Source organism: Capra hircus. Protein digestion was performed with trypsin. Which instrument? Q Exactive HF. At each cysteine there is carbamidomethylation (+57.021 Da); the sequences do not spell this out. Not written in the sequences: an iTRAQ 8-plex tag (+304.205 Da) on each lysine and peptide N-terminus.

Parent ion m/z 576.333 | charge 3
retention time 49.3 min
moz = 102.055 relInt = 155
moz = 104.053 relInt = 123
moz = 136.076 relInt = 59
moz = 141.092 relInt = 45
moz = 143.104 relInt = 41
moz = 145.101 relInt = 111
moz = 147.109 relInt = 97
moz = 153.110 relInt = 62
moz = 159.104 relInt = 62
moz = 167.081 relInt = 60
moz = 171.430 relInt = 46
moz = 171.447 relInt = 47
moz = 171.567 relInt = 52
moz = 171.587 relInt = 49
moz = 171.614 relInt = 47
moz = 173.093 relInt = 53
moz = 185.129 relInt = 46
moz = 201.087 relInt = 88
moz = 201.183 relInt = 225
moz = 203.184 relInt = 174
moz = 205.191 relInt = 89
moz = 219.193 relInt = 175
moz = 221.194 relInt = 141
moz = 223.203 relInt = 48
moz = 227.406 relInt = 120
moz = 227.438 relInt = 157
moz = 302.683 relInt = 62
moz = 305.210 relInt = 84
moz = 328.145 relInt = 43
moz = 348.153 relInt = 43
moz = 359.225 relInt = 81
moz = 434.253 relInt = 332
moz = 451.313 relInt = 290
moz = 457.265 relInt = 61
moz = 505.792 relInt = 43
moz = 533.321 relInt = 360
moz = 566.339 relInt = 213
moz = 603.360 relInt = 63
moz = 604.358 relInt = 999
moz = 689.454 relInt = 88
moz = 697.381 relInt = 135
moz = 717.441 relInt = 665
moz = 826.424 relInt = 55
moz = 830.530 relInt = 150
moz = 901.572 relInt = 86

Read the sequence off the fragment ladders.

At charge 3+, a precursor m/z of 576.333 gives a neutral mass of 1725.977 Da.

Reading the y ions from the C-terminus, with water plus a proton (19.018) as the start:
y1 451.313: +432.295 = K(+304.21)
y2 566.339: +115.026 = D
y3 697.381: +131.042 = M
y4 826.424: +129.043 = E
What is left from the last y ion to MH+: 900.56 = a stretch that the mass alone does not identify

b ladder as read from the N-terminus, with a proton (1.007) as the base:
b1 434.253: +433.246 = E with the terminal +304.21
b2 533.321: +99.068 = V
b3 604.358: +71.037 = A
b4 717.441: +113.083 = L/I
b5 830.530: +113.089 = L/I

Between the cleavages of b 830.530 and y 826.424, by the precursor mass: 71.04 = A

So the match is EVALLAEMDK, and its mass works out to 1725.980 Da. Telling L from I takes more than these masses.

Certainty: very high
Identified fragments:
102.055 imm. E
104.053 imm. M
173.093 internal AE-CO
185.129 internal AL
201.087 internal AE
305.210 intact tag
434.253 b1
451.313 y1
533.321 b2
566.339 y2
604.358 b3
697.381 y3
717.441 b4
826.424 y4
830.530 b5